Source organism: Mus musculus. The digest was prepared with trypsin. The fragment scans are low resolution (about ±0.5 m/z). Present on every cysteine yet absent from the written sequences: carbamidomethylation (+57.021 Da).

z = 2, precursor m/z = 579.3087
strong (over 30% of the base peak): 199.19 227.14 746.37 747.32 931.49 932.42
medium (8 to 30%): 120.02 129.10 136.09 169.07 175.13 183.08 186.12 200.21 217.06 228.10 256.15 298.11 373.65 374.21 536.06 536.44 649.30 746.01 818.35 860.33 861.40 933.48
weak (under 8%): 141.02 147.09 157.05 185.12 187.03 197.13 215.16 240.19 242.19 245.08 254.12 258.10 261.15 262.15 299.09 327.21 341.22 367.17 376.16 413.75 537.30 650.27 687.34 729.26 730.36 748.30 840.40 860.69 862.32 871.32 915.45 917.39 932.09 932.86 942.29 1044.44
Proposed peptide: LIANPLCNSR
Certainty: 0.99
Formula: C48H84N16O15S
Theoretical neutral mass: 1156.6023 Da
Precursor error: +0.5 ppm
Explained intensity: 54%
Bond coverage: 8 of 9
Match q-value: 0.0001
Source protein: Factor VII-activating protease (Habp2, Q8K0D2)
Precursor neutral mass: 1156.603 Da
Residues whose order the peaks leave open: L6-C7
Marked peaks: 157.05 [y1-H2O]; 175.13 [y1]; 199.19 [a2]; 227.14 [b2]; 245.08 [y2-NH3]; 262.15 [y2]; 298.11 [b3]; 373.65 [y6^2]; 376.16 [y3]; 649.30 [y5]; 650.27 [y5 13C]; 729.26 [y6-NH3]; 746.37 [y6]; 747.32 [y6 13C]; 860.33 [y7]; 931.49 [y8]; 1044.44 [y9]